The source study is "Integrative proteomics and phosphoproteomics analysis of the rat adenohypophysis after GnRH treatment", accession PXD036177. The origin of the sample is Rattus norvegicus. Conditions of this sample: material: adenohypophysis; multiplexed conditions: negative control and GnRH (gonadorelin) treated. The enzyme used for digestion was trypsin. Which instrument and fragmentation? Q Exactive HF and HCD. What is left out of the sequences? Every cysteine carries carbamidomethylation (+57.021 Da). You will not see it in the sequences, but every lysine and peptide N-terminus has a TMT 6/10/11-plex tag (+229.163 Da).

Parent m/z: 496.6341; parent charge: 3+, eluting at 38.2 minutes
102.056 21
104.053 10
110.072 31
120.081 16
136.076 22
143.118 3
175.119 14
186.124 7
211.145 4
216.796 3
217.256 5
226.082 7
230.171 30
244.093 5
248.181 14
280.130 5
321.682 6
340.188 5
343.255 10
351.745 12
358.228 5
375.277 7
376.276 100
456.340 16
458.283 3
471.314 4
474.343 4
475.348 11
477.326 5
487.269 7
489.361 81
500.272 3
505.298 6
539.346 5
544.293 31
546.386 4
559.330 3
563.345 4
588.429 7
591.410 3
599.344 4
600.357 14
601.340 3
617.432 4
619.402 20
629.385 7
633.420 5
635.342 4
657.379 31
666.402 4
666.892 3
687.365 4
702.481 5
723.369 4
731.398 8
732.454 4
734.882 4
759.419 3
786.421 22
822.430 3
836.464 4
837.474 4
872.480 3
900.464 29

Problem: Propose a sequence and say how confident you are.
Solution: QEGLENVLK - 0.99

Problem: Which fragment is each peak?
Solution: 376.276 (y1) | 489.361 (y2) | 588.429 (y3) | 358.228 (b1) | 487.269 (b2) | 544.293 (b3) | 657.379 (b4) | 786.421 (b5) | 900.464 (b6) | 629.385 (a4) | 226.082 (EN-18 internal) | 244.093 (EN internal) | 102.056 (Imm-E) | 230.171 (whole tag)

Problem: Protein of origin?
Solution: Junction plakoglobin (Jup, Q6P0K8), residues 386 to 394.